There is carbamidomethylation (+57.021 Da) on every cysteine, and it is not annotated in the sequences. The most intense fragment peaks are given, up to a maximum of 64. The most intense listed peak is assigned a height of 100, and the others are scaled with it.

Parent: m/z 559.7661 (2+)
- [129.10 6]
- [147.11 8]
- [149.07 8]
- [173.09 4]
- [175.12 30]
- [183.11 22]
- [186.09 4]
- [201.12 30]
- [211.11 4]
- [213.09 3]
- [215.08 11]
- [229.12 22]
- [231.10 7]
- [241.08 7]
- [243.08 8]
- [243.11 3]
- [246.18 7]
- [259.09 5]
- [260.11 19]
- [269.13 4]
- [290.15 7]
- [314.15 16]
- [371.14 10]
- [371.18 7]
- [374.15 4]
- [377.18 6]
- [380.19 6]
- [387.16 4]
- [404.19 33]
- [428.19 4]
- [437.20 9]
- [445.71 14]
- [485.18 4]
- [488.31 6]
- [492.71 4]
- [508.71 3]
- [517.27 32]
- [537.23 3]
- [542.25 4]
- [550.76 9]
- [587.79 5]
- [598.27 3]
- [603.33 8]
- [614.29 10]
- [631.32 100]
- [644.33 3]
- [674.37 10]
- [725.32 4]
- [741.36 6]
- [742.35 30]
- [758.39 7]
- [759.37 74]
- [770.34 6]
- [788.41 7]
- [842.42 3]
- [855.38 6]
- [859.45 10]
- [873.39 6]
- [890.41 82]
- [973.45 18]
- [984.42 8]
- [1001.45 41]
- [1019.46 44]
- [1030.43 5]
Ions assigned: 631.32: y(5); 890.41: y(7); 759.37: y(6); 1019.46: y(8); 1001.45: y(8)-18; 404.19: y(3); 517.27: y(4); 201.12: a(2); 742.35: y(6)-17; 175.12: y(1); 229.12: b(2); 260.11: int(MQ); 445.71: y(7)(2+); 614.29: y(5)-17; 550.76: parent-18(2+); 437.20: y(7)-17(2+); 290.15: y(2); 371.18: y(6)-18(2+); 380.19: y(6)(2+); 873.39: y(7)-17; 741.36: y(6)-18; 211.11: b(2)-18; 387.16: y(3)-17; 374.15: int(MQN); 243.11: int(QN)
Best candidate: VT(+27.99)MQNLNDR
Estimated probability: 85%
Next best: (+27.99)-VTMQNLNDR (confidence 5%)
The site of the modification is ambiguous.
Mods: formylation on T2; Chemical formula: C44H75N15O17S; Precursor mass error: -0.9 ppm; Backbone bonds with an ion: 8 of 8; Residues the ladder does not order: none

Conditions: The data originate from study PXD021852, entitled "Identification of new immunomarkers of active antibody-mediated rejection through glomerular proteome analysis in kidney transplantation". Derived from Homo sapiens. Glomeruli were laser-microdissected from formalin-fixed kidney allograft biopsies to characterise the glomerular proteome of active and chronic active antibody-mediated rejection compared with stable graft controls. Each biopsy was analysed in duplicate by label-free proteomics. The sample: material: laser-microdissected glomeruli from FFPE kidney allograft biopsy. The proteins had been digested by trypsin. Instrument used: Orbitrap Fusion Lumos.